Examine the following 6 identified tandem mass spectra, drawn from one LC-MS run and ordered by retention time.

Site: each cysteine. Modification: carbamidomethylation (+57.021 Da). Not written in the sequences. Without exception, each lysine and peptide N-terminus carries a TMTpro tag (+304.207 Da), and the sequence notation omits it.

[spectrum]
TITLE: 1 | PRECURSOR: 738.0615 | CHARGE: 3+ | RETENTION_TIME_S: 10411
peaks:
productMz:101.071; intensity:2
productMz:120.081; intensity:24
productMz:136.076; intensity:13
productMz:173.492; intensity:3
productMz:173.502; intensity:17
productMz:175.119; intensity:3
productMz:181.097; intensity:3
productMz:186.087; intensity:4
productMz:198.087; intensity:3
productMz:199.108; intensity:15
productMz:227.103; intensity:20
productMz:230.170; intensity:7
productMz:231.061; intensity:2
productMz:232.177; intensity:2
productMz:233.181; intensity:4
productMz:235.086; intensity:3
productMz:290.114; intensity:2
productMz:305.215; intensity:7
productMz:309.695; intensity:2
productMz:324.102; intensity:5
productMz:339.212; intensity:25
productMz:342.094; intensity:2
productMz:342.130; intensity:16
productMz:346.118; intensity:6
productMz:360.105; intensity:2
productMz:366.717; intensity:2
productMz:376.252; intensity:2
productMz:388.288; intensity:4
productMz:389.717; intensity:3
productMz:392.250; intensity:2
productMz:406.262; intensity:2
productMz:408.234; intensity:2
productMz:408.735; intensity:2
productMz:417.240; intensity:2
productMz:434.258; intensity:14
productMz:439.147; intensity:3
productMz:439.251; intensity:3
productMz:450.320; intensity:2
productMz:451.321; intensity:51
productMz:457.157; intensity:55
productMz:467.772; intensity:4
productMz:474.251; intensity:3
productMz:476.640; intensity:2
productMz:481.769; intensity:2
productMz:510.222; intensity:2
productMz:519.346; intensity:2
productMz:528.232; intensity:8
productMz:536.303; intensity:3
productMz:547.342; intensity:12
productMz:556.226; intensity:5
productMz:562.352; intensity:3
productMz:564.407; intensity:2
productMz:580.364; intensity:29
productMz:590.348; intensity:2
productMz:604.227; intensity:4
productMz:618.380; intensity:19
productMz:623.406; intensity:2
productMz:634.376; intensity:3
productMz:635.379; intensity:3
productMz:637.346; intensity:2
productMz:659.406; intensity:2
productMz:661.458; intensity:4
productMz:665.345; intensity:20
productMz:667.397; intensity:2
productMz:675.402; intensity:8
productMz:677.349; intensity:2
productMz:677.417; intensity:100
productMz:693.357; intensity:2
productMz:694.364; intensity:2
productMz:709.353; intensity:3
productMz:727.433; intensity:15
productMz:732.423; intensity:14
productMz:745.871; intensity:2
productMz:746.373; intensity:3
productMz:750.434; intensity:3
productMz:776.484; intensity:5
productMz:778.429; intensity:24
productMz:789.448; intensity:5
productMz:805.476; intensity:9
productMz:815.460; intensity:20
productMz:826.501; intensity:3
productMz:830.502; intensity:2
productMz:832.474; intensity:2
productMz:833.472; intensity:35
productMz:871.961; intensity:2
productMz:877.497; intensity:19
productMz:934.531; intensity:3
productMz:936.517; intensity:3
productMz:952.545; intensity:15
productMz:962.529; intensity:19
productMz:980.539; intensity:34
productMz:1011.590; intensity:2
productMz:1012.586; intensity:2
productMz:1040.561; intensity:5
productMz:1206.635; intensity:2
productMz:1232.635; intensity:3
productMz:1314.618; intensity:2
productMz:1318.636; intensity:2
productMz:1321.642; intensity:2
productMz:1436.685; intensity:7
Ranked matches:
* ELAGGTFPEDDVPEK 99%
Modified residues: only the fixed ones
Calculated mass: 2211.1556 Da
Backbone bonds with an ion: 12 of 14
Taxon: Mus musculus
Observed mass: 2211.163 Da
Residues whose order the peaks leave open: P8-E9
Fragment annotation: 120.081 (F immonium), 186.087 (int AGG), 199.108 (int PE-CO), 227.103 (int PE), 231.061 (int DD), 305.215 (whole tag), 339.212 (y3^2+), 342.094 (int EDD-H2O), 342.130 (int PED), 360.105 (int EDD), 406.262 (a1), 434.258 (b1), 451.321 (y1), 457.157 (int PEDD), 519.346 (a2), 547.342 (b2), 556.226 (int PEDDV), 562.352 (y2-H2O), 580.364 (y2), 618.380 (b3), 659.406 (y3-H2O), 675.402 (b4), 677.417 (y3), 732.423 (b5), 776.484 (y4), 805.476 (a6), 815.460 (b6-H2O), 833.472 (b6), 952.545 (a7), 962.529 (b7-H2O), 980.539 (b7), 1206.635 (b9), 1232.635 (y8), 1436.685 (b11)

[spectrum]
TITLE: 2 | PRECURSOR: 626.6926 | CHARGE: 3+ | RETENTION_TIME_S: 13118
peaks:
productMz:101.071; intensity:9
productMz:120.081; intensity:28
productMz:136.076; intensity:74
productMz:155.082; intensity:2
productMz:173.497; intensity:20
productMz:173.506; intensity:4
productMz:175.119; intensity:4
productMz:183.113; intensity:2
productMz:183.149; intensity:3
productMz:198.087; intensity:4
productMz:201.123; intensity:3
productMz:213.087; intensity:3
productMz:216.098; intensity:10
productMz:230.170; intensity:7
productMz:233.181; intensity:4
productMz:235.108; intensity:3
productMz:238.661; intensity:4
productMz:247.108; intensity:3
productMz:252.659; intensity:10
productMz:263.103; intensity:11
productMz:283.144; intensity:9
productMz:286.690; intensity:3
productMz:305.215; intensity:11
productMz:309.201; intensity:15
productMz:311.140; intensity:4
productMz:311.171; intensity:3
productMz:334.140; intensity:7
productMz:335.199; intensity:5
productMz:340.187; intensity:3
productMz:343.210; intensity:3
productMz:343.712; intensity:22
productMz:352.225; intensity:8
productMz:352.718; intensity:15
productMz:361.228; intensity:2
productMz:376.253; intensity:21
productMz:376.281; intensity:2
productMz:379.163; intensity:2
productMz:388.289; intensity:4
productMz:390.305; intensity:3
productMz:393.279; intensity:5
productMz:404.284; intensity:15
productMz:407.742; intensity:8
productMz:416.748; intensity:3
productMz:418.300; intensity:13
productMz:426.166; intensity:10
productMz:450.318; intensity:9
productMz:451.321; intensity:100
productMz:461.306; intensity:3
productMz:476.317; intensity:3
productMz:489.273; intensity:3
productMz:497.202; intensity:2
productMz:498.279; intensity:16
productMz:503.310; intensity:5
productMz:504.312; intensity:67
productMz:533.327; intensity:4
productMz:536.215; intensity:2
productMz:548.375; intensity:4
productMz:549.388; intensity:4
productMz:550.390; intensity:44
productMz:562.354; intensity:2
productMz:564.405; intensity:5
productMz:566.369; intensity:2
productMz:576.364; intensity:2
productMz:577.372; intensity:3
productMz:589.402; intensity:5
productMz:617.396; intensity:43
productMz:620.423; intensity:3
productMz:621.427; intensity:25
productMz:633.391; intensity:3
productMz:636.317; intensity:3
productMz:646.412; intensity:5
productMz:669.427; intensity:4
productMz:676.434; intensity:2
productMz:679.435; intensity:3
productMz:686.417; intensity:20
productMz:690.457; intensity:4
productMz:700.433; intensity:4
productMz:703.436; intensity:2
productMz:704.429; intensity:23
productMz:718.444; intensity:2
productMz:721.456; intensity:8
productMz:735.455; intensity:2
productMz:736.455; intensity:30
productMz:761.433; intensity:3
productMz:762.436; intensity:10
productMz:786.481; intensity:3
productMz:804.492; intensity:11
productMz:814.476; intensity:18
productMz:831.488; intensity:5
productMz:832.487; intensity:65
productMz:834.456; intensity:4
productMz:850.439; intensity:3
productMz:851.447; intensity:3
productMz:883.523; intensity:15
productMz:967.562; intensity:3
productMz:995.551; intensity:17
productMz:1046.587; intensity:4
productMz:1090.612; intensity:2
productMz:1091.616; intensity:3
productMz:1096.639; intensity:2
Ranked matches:
* AQLSQYFDAVK 99%
Modified residues: only the fixed ones
Calculated mass: 1877.0544 Da
Backbone bonds with an ion: 10 of 10
Taxon: Mus musculus
Observed mass: 1877.056 Da
Residues whose order the peaks leave open: none
Fragment annotation: 101.071 (Q immonium), 120.081 (F immonium), 136.076 (Y immonium), 183.113 (int LS-H2O), 198.087 (int SQ-H2O), 201.123 (int LS), 216.098 (int SQ), 235.108 (int FD-CO), 263.103 (int FD), 283.144 (int YF-CO), 305.215 (whole tag), 311.140 (int YF), 334.140 (int FDA), 376.253 (b1), 379.163 (int SQY), 426.166 (int YFD), 451.321 (y1), 476.317 (a2), 497.202 (int YFDA), 504.312 (b2), 550.390 (y2), 589.402 (a3), 617.396 (b3), 621.427 (y3), 676.434 (a4), 686.417 (b4-H2O), 704.429 (b4), 718.444 (y4-H2O), 736.455 (y4), 804.492 (a5), 814.476 (b5-H2O), 832.487 (b5), 883.523 (y5), 967.562 (a6), 995.551 (b6), 1046.587 (y6)
Apparently also in the isolation window: SLGAEPLEVDLK (3+, m/z 627.04): 562.354 (b3), 564.405 (y2), 633.391 (b4), 679.435 (y3), 762.436 (b5)

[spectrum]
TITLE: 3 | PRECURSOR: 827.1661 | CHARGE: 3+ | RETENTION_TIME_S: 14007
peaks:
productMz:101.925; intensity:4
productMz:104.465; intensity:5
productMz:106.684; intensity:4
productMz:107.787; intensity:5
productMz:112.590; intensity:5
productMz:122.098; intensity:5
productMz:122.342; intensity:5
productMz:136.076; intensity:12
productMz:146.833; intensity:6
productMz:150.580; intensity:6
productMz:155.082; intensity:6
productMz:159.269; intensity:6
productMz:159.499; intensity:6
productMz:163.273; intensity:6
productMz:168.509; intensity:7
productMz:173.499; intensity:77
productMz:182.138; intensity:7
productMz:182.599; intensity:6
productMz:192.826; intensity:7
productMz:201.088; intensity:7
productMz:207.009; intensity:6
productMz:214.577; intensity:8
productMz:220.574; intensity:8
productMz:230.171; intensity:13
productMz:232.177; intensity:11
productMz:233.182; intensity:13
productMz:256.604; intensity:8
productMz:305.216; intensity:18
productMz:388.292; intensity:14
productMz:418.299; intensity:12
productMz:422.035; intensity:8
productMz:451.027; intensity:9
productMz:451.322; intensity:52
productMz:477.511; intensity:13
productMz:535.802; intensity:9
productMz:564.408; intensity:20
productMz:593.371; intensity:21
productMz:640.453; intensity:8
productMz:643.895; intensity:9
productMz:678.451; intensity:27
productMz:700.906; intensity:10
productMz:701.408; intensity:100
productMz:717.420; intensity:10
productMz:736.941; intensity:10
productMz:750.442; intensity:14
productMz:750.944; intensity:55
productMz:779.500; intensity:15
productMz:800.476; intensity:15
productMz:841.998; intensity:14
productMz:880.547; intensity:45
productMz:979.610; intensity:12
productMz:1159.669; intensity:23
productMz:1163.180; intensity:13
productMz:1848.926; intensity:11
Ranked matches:
* FKGPFTDVVTTNLK 99%
Modified residues: only the fixed ones
Calculated mass: 2478.4668 Da
Backbone bonds with an ion: 9 of 13
Taxon: Mus musculus
Observed mass: 2478.476 Da
Residues whose order the peaks leave open: F1-F5
Fragment annotation: 155.082 (int GP), 305.216 (whole tag), 451.322 (y1), 564.408 (y2), 593.371 (b5^2+), 643.895 (b6^2+), 678.451 (y3), 701.408 (b7^2+), 750.944 (b8^2+), 779.500 (y4), 800.476 (b9^2+), 841.998 (b10-H2O^2+), 880.547 (y5), 979.610 (y6)

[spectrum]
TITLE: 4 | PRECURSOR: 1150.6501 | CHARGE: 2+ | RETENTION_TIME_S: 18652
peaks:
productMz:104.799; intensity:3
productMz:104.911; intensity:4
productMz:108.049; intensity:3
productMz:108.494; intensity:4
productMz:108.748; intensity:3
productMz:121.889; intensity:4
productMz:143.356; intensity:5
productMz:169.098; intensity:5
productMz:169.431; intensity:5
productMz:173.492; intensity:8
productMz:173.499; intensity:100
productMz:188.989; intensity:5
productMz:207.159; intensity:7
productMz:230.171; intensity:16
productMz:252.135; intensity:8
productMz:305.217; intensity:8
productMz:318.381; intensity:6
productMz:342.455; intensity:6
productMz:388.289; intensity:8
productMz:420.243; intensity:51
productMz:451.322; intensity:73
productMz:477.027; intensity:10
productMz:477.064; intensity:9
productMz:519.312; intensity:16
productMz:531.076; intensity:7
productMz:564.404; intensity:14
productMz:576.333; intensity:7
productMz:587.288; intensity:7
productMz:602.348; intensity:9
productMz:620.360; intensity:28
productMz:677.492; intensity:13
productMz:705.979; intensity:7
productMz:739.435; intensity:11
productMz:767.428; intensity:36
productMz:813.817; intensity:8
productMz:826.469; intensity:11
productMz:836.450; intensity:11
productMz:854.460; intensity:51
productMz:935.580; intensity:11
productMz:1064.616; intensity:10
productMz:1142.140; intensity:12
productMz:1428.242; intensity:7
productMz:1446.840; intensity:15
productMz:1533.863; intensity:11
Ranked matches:
* DVTFSPATIEEELIK 99%
Modified residues: only the fixed ones
Calculated mass: 2299.2808 Da
Backbone bonds with an ion: 10 of 14
Taxon: Mus musculus
Observed mass: 2299.286 Da
Residues whose order the peaks leave open: P6-I9
Fragment annotation: 169.098 (int PA), 305.217 (whole tag), 420.243 (b1), 451.322 (y1), 519.312 (b2), 564.404 (y2), 602.348 (b3-H2O), 620.360 (b3), 677.492 (y3), 739.435 (a4), 767.428 (b4), 826.469 (a5), 836.450 (b5-H2O), 854.460 (b5), 935.580 (y5), 1064.616 (y6), 1142.140 (parent-NH3^2+), 1446.840 (y10), 1533.863 (y11)

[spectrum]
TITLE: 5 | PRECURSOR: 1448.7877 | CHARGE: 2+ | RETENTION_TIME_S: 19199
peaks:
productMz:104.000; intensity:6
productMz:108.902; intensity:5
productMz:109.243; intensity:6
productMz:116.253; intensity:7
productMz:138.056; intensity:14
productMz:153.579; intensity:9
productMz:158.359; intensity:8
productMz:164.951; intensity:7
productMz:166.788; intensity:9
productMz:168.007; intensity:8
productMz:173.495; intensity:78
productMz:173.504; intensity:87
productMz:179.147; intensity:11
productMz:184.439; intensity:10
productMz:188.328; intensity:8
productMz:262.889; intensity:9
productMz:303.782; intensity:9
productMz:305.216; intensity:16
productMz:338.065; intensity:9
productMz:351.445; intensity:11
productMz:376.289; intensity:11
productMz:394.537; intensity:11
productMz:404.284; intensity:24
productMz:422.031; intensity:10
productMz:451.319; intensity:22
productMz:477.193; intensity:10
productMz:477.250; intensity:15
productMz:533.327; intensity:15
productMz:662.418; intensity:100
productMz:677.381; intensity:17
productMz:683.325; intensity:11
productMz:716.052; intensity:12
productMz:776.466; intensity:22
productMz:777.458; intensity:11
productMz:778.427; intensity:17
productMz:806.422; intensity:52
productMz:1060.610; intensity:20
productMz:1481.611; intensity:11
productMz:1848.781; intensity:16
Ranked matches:
* VEGSEPTTPFNLFIGNLNPNK 90%
Modified residues: only the fixed ones
Calculated mass: 2895.5628 Da
Backbone bonds with an ion: 8 of 20
Taxon: Mus musculus
Observed mass: 2895.561 Da
Residues whose order the peaks leave open: G3-S4, P6-I14, G15-L17, P19-N20
Fragment annotation: 305.216 (whole tag), 376.289 (a1), 404.284 (b1), 451.319 (y1), 533.327 (b2), 662.418 (y3), 677.381 (b4), 776.466 (y4), 778.427 (a5), 806.422 (b5), 1060.610 (y7)

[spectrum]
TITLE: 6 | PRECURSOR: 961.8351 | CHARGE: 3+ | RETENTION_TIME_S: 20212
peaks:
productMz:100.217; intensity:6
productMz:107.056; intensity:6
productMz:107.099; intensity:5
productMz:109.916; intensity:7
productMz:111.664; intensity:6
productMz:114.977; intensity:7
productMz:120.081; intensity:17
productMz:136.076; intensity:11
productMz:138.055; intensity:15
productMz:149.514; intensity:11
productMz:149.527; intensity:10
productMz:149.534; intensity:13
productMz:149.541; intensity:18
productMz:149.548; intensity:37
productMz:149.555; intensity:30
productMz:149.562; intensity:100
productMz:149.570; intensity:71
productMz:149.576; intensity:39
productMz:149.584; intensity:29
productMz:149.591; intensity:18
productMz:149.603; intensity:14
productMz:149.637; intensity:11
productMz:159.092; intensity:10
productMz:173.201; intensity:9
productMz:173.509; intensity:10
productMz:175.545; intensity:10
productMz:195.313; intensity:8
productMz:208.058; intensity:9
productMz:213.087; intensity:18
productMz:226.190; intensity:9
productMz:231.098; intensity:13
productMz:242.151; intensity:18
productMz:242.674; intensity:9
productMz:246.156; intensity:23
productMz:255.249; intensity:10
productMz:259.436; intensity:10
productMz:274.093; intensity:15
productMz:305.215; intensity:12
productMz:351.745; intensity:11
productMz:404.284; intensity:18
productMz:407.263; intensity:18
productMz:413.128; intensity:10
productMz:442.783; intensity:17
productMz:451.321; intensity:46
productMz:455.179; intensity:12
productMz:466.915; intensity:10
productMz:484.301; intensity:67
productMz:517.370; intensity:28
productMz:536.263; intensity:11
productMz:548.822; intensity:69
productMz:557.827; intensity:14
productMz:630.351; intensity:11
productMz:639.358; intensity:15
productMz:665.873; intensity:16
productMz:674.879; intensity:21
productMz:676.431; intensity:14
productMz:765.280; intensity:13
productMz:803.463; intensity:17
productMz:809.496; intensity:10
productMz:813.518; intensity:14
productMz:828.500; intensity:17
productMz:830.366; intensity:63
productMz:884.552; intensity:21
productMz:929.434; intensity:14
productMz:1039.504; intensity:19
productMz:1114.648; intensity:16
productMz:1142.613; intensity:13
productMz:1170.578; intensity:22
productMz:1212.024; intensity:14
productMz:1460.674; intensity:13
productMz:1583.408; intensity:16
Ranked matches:
* VLPAQATEYAFAFIQVPQDEDAR 90%
Modified residues: only the fixed ones
Calculated mass: 2882.4775 Da
Backbone bonds with an ion: 9 of 22
Taxon: Mus musculus
Observed mass: 2882.483 Da
Residues whose order the peaks leave open: P3-Q5, T7-E8, Y9-F13, I14-Q15, P17-D21, A22-R23
Fragment annotation: 120.081 (F immonium), 136.076 (Y immonium), 246.156 (y2), 305.215 (whole tag), 404.284 (b1), 517.370 (b2), 813.518 (b5), 830.366 (y7), 884.552 (b6), 929.434 (y8), 1114.648 (b8), 1170.578 (y10)

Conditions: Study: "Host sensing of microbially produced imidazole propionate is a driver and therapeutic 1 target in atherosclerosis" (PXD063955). The biological source of the sample is Mus musculus. Cells lysed in 2% SDS/TCEP buffer with protease and phosphatase inhibitors, boiled, clarified; protein digested and analysed by LC-MS/MS on an Orbitrap Fusion, likely isobaric-labelled multiplexes with peptide fractions. The digesting enzyme was trypsin. Acquisition details: instrument Orbitrap Fusion, fragmentation HCD.